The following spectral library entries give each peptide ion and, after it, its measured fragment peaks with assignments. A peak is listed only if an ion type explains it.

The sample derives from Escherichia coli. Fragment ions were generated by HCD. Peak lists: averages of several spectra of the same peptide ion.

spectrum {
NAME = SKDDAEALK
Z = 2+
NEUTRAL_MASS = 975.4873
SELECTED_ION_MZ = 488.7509
  ProductMz  norm. int.  annotation
-----------------------------------
     84.082         190 K-NH3 immonium
     86.097         102 L/I immonium
    101.108          14  K immonium
    129.103        1000     y1-H2O+
    130.087         102     y1-NH3+
    147.113         178         y1+
    198.124          44     b2-H2O+
    199.108          39     b2-NH3+
    216.135         115         b2+
    242.187          11     y2-H2O+
    260.197          69         y2+
    272.124          50     int AEA
    302.099          24     int DDA
    313.151          14     b3-H2O+
    316.115          15     int DAE
    331.164          33         b3+
    331.234          72         y3+
    387.151          29    int DAEA
    431.141          37    int DDAE
    436.723          33    y8-NH3++
    445.235          77        y8++
    446.189          16         b4+
    460.277          18         y4+
    479.746          13     p-H2O++
    517.227          10         b5+
    531.315          63         y5+
    717.307          34         b7+
    743.357          14     y7-H2O+
    761.368         323         y7+
    830.391          13         b8+
}
Posterior probability: 99%